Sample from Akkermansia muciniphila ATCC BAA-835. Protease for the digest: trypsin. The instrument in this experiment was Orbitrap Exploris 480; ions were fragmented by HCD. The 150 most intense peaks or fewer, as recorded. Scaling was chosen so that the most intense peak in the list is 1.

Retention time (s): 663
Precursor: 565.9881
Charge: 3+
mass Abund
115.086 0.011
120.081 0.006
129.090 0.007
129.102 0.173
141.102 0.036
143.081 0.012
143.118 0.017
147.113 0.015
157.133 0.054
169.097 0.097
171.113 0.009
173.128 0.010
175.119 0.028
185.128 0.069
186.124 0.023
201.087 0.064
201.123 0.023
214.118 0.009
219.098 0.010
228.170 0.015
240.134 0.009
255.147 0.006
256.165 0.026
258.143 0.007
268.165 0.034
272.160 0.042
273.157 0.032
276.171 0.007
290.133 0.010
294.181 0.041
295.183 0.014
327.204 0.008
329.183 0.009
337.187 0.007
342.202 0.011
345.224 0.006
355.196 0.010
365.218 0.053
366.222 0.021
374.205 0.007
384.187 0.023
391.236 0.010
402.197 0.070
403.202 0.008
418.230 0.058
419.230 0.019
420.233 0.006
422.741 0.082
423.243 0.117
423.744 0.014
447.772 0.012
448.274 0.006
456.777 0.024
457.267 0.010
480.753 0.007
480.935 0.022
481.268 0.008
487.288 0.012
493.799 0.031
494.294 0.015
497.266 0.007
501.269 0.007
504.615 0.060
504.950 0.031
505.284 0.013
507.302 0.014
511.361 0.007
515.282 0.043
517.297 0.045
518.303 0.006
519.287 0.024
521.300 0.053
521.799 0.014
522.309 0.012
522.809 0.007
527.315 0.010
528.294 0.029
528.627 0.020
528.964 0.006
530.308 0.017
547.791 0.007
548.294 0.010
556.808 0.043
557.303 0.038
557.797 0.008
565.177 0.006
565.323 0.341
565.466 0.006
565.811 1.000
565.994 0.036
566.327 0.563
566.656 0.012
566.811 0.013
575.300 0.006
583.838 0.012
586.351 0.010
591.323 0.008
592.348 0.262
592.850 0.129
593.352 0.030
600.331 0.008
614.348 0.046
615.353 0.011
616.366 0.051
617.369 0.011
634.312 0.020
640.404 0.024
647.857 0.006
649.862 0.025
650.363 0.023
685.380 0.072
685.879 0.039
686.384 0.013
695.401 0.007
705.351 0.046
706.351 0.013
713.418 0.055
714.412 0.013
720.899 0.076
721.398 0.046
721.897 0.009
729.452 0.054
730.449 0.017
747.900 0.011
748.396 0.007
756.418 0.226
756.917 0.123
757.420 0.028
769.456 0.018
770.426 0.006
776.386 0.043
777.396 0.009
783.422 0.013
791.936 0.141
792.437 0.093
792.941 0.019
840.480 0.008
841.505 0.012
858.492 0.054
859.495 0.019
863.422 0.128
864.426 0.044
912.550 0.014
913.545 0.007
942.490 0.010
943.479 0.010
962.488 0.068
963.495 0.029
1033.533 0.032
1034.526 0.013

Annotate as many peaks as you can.
157.133  a2
175.119  y1
185.128  b2
214.118  int(AAA)
228.170  a3
256.165  b3
327.204  b4
345.224  y3
480.935  y13^3
481.268  y13^3 M+1
504.615  y14^3
504.950  y14^3 M+1
505.284  y14^3 M+2
528.294  y15^3
528.627  y15^3 M+1
528.964  y15^3 M+2
583.838  y10-17^2
592.348  y10^2
592.850  y10^2 M+1
593.352  y10^2 M+2
649.862  y11^2
650.363  y11^2 M+1
685.380  y12^2
685.879  y12^2 M+1
686.384  y12^2 M+2
720.899  y13^2
721.398  y13^2 M+1
721.897  y13^2 M+2
747.900  y14-17^2
748.396  y14-17^2 M+1
756.418  y14^2
756.917  y14^2 M+1
757.420  y14^2 M+2
783.422  y15-17^2
791.936  y15^2
792.437  y15^2 M+1
792.941  y15^2 M+2

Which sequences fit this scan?
1. IAAAADPVKQRTEAVR (99%)
Apparently also in the isolation window: SGKEIVVKAEA, charge 2, m/z 565.83; its peaks: y2 219.098, b3 273.157, y3 290.133, b4 402.197, y4 418.230, b5 515.282, y5 517.297, b6 614.348, y6 616.366, b7 713.418, y7 729.452, y8 858.492, b9 912.550